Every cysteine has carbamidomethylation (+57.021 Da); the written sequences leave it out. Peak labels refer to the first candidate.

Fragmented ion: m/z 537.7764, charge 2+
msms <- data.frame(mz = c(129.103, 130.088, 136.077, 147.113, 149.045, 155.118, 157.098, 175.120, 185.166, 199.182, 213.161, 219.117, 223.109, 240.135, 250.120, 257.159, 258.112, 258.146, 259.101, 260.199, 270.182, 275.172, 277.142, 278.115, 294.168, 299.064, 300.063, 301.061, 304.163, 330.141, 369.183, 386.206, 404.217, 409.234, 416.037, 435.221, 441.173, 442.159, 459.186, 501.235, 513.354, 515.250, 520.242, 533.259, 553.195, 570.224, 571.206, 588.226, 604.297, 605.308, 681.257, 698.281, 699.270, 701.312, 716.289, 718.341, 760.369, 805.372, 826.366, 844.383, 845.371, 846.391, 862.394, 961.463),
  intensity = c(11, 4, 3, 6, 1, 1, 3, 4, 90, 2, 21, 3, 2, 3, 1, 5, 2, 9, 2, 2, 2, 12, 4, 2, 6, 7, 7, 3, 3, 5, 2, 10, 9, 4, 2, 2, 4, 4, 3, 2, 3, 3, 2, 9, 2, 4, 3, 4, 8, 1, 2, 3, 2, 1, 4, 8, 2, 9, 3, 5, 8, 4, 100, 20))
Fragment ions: [(147.113, "y1 +K"), (275.172, "y2 +Q"), (404.217, "y3 +E"), (533.259, "y4 +E"), (604.297, "y5 +A"), (718.341, "y6 +N"), (805.372, "y7 +S"), (862.394, "y8 +G"), (961.463, "y9 +V"), (213.161, "b2 +IV"), (270.182, "b3 +G"), (129.103, "y1-H2O"), (130.088, "y1-NH3"), (258.146, "y2-NH3"), (386.206, "y3-H2O"), (515.250, "y4-H2O"), (701.312, "y6-NH3"), (844.383, "y8-H2O"), (845.371, "y8-NH3"), (185.166, "a2"), (157.098, "int VG"), (258.112, "int EQ"), (330.141, "int GSNA")]
Candidate sequences: {"IVGSNAEEQK": "99%"}
PTMs: none
Molecular formula: C44H75N13O18
Precursor error: +2.7 ppm
Bonds covered: 9 of 9
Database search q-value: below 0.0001
Stretches of unproven order: none

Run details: Sampled organism(s): Arabidopsis thaliana. Conditions of this sample: strain: Col-0; genotype: wild type; material: seedlings (cotyledons); treatment: none (no lincomycin); time: 6 days after sowing; extract: soluble protein fraction. Digestion: trypsin. The measurements were made on Q Exactive.